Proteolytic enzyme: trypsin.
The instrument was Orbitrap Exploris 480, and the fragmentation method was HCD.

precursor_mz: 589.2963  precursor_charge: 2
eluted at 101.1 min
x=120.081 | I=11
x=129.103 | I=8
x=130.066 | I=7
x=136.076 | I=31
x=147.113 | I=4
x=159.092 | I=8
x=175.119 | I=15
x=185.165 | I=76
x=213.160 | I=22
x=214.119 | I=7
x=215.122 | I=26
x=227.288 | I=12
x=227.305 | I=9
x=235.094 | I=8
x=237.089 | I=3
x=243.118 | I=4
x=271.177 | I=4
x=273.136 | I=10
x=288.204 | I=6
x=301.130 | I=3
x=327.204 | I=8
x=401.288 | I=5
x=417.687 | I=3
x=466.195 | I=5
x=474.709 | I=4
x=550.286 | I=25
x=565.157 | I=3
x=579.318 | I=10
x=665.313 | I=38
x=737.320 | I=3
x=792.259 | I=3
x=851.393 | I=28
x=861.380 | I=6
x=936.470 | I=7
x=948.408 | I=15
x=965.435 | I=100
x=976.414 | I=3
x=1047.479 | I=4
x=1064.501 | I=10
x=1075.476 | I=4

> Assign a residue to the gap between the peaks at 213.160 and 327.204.
Gap: 114.044 | Match: asparagine (N) | Residue mass: 114.043

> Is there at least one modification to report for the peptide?
Yes. To be listed: methylthio (MMTS) blocking on C6.

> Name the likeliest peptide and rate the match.
LVNWDC(mmts)ILR, probability 0.99

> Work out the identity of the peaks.
175.119 (y1), 288.204 (y2), 401.288 (y3), 550.286 (y4), 665.313 (y5), 851.393 (y6), 965.435 (y7), 1064.501 (y8), 213.160 (b2), 327.204 (b3), 271.177 (y2-NH3), 417.687 (y6-NH3++), 948.408 (y7-NH3), 474.709 (y7-NH3++), 1047.479 (y8-NH3), 185.165 (a2), 214.119 (internal VN), 273.136 (internal NW-CO), 301.130 (internal NW), 565.157 (internal NWDC(mmts)), 159.092 (immonium W)

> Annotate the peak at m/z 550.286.
Peak at m/z 550.286, assigned y4: the last 4 residues (CILR), charge 1+.

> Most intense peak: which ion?
m/z 965.435, ion y7, the last 7 residues (NWDCILR), charge 1+.

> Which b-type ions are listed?
b2 and b3.

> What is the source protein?
Valine--tRNA ligase, mitochondrial 1 (TWN2, P93736), residues 307 to 315 (shared; other genes: 4).